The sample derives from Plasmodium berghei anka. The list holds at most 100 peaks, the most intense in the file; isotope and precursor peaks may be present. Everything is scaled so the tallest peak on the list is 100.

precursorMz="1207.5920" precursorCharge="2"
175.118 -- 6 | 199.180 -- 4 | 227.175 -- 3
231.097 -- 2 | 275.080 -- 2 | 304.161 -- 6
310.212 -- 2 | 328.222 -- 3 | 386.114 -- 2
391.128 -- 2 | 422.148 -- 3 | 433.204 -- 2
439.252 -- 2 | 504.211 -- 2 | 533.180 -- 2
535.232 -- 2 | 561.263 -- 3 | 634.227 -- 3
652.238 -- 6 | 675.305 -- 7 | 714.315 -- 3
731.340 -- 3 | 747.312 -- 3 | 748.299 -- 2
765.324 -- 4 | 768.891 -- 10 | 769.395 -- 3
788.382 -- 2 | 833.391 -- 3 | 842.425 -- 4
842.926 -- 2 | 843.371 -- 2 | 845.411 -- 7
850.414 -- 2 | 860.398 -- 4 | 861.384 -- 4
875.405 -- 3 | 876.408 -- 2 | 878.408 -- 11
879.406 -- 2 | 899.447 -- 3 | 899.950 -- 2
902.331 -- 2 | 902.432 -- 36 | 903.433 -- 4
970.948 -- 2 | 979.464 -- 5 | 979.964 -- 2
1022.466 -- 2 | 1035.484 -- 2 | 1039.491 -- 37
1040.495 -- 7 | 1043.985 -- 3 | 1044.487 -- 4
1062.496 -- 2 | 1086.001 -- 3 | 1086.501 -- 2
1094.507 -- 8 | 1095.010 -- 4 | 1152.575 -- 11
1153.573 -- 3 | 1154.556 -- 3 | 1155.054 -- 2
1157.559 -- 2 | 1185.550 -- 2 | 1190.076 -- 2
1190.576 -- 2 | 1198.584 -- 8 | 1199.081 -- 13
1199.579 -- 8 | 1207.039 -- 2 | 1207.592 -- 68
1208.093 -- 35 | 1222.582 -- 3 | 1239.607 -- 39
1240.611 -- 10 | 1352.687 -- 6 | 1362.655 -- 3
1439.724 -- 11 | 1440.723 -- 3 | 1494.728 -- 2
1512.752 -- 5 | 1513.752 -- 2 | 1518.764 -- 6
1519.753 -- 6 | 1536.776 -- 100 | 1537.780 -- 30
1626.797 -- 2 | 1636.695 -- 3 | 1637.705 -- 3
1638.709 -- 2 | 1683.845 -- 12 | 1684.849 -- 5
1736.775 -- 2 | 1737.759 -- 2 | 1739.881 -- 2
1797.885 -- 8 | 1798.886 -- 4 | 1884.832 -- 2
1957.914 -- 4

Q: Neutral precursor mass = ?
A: That works out to 2413.169 Da: (m/z − 1.00728) × 2.

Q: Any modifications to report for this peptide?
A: Yes, specifically carbamidomethylation on C5.

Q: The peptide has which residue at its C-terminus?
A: R, arginine.

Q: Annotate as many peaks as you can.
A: 175.118 -> y1; 199.180 -> a2; 227.175 -> b2; 231.097 -> int. TE; 275.080 -> int. C[+57.0215]N; 304.161 -> y2; 310.212 -> b3-H2O; 328.222 -> b3; 391.128 -> int. TEC[+57.0215]; 422.148 -> int. C[+57.0215]NF; 433.204 -> y3; 439.252 -> b4-H2O; 504.211 -> int. LTEC[+57.0215]; 561.263 -> y4; 675.305 -> y5; 714.315 -> b6-NH3; 731.340 -> b6; 768.891 -> y14++; 769.395 -> y14++ 13C; 788.382 -> y6; 842.425 -> y15++; 842.926 -> y15++ 13C; 845.411 -> y7; 850.414 -> a7; 860.398 -> b7-H2O; 861.384 -> b7-NH3; 878.408 -> b7; 879.406 -> b7 13C; 899.447 -> y16++; 899.950 -> y16++ 13C; 902.432 -> y8; 903.433 -> y8 13C; 970.948 -> y17-NH3++; 979.464 -> y17++; 979.964 -> y17++ 13C; 1022.466 -> y9-NH3; 1039.491 -> y9; 1040.495 -> y9 13C; 1043.985 -> y18++; 1044.487 -> y18++ 13C; 1062.496 -> b9; 1086.001 -> y19-NH3++; 1086.501 -> y19-NH3++ 13C; 1094.507 -> y19++; 1095.010 -> y19++ 13C; 1152.575 -> y10; 1153.573 -> y10 13C; 1157.559 -> b10-H2O; 1198.584 -> parent-H2O++; 1199.081 -> parent-H2O++ 13C; 1199.579 -> parent-H2O++ 13C2; 1207.592 -> parent++; 1208.093 -> parent++ 13C; 1222.582 -> y11-NH3; 1239.607 -> y11; 1240.611 -> y11 13C; 1352.687 -> y12; 1439.724 -> y13; 1440.723 -> y13 13C; 1494.728 -> b13-H2O; 1512.752 -> b13; 1513.752 -> b13 13C; 1518.764 -> y14-H2O; 1519.753 -> y14-NH3; 1536.776 -> y14; 1537.780 -> y14 13C; 1626.797 -> b15; 1683.845 -> y15; 1684.849 -> y15 13C; 1739.881 -> b16; 1797.885 -> y16; 1798.886 -> y16 13C; 1957.914 -> y17

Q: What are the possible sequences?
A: LLTEC[+57.0215]NFPSISIHGGLNQEER
Conf.: 0.99

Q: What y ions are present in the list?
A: y1, y2, y3, y4, y5, y6, y7, y8, y9, y10, y11, y12, y13, y14, y15, y16, y17, y18 and y19.

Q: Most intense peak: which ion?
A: The m/z 1536.776 peak is y14, meaning the last 14 residues (PSISIHGGLNQEER), charge 1+.